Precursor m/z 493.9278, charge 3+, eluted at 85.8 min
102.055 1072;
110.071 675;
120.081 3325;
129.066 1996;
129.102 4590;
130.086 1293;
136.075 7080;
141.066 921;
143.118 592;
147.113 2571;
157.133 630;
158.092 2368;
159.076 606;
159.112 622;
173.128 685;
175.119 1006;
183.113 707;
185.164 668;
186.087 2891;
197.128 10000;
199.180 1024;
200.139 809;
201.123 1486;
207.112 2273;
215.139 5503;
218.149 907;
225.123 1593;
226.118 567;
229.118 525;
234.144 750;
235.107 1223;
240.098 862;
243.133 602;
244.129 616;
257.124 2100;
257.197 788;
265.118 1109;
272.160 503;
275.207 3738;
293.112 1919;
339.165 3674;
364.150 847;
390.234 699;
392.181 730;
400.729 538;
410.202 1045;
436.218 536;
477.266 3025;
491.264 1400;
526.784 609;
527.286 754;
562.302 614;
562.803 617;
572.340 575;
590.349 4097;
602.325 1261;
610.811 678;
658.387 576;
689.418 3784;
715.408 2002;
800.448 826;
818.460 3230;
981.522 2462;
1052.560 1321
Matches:
* EINAAYEVLSDKK (99%)
Modifications: none
Formula: C65H106N16O23
Theoretical neutral mass: 1478.7617 Da
Precursor error: -0.1 ppm
Share of listed intensity explained: 72%
Measured neutral mass: 1478.762 Da
Marked peaks:
a1: 102.055
y1-H2O: 129.102
y1-NH3: 130.086
imm. Y: 136.075
y1: 147.113
int NA-CO: 158.092
int LS-CO: 173.128
int LS-H2O: 183.113
int NA: 186.087
int LS: 201.123
int AY-CO: 207.112
a2: 215.139
b2-H2O: 225.123
int EV: 229.118
int AY: 235.107
b2: 243.133
int DK: 244.129
int NAA: 257.124
y2-H2O: 257.197
int YE-CO: 265.118
y2: 275.207
int YE: 293.112
b3-H2O: 339.165
int AYE: 364.150
y3: 390.234
int YEV: 392.181
y7-H2O 2+: 400.729
b4-H2O: 410.202
y4: 477.266
y8 2+: 491.264
y9 2+: 526.784
y9 2+ 13C: 527.286
y10 2+: 562.302
y10 2+ 13C: 562.803
y5-H2O: 572.340
y5: 590.349
y11-NH3 2+: 610.811
y6: 689.418
y7-H2O: 800.448
y7: 818.460
y8: 981.522
y9: 1052.560

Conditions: Experimental condition: organism: microbial mat metagenome (Epsilon- and Gammaproteobacteria); material: filamentous microbial biofilm; setting: shallow-water marine gas vent, about 3 m depth; extract: total protein, Laemmli buffer and urea, in-gel trypsin digest; method: label-free nanoLC-MS/MS, C18, Q Exactive HF, data-dependent acquisition. Protein digestion was performed with trypsin.